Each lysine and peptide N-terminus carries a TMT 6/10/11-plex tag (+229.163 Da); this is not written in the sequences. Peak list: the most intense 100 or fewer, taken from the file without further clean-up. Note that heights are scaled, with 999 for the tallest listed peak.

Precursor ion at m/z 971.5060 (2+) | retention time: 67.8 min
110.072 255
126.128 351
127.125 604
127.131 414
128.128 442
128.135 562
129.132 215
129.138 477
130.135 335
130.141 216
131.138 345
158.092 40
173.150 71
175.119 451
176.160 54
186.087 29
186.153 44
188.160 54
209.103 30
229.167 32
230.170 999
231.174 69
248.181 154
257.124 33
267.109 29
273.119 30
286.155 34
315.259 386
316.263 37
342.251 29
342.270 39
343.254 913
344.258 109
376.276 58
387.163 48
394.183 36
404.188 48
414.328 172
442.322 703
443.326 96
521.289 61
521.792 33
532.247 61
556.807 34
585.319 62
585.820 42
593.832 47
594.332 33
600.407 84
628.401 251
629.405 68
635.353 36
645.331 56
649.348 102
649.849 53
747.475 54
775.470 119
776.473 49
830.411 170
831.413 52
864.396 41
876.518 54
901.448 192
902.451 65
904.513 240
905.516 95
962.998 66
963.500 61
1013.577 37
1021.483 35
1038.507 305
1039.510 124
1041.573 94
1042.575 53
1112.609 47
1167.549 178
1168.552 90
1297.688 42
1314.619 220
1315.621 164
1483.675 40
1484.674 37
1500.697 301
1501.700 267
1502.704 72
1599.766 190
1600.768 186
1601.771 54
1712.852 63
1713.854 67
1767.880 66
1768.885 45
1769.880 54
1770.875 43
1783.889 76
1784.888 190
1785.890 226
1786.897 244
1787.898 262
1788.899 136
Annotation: 175.119 [y1+ +R], 404.188 [y3+ +ND], 532.247 [y4+ +Q], 645.331 [y5+ +I], 830.411 [y7+ +GQ], 901.448 [y8+ +A], 1038.507 [y9+ +H], 1167.549 [y10+ +E], 1314.619 [y11+ +F], 1500.697 [y12+ +W], 1599.766 [y13+ +V], 343.254 [b1+ +L], 442.322 [b2+ +V], 628.401 [b3+ +W], 775.470 [b4+ +F], 904.513 [b5+ +E], 1041.573 [b6+ +H], 1112.609 [b7+ +A], 556.807 [b7++], 585.319 [b8++ +G], 1297.688 [b9+ +Q], 649.348 [b9++], 158.092 [y1-NH3+], 273.119 [y2-NH3+], 387.163 [y3-NH3+], 1021.483 [y9-NH3+], 1483.675 [y12-NH3+], 315.259 [a1+], 414.328 [a2+], 600.407 [a3+], 747.475 [a4+], 876.518 [a5+], 1013.577 [a6+], 962.998 [parent-NH3++], 186.087 [int GQ], 209.103 [int HA], 257.124 [int AGQ], 267.109 [int EH], 286.155 [int VW], 394.183 [int HAGQ], 110.072 [imm(H)], 230.170 [intact tag], 126.128 [tag reporter], 127.125 [tag reporter], 127.131 [tag reporter], 128.128 [tag reporter], 128.135 [tag reporter], 129.132 [tag reporter], 129.138 [tag reporter], 130.135 [tag reporter], 130.141 [tag reporter], 131.138 [tag reporter], 231.174 [intact tag isotope], 316.263 [a1+ isotope], 344.258 [b1+ isotope], 443.326 [b2+ isotope], 585.820 [b8++ isotope], 629.405 [b3+ isotope], 649.849 [b9++ isotope], 776.473 [b4+ isotope], 831.413 [y7+ isotope], 902.451 [y8+ isotope], 905.516 [b5+ isotope], 963.500 [parent-NH3++ isotope], 1039.510 [y9+ isotope], 1042.575 [b6+ isotope], 1168.552 [y10+ isotope], 1315.621 [y11+ isotope], 1484.674 [y12-NH3+ isotope], 1501.700 [y12+ isotope], 1502.704 [y12+ 2nd isotope], 1600.768 [y13+ isotope], 1601.771 [y13+ 2nd isotope]
Interpretation: LVWFEHAGQIQNDR
Est. probability: 99%
Mods: only the fixed ones | Monoisotopic mass: 1941.0060 Da | Precursor mass error: -4.4 ppm | Backbone bonds with an ion: 12 of 13 | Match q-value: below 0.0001 | From protein: Nebulin (NEB, F6U1P4) | Species: Equus caballus

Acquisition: The sample was taken from Equus caballus. Experimental condition: strain: Warmblood; material: gluteus medius muscle; mixed groups: myofibrillar myopathy and control horses in one TMT10 set; extract: RIPA buffer protein extract, tryptic peptides. Cleavage enzyme: trypsin. Spectrometer: Q Exactive HF.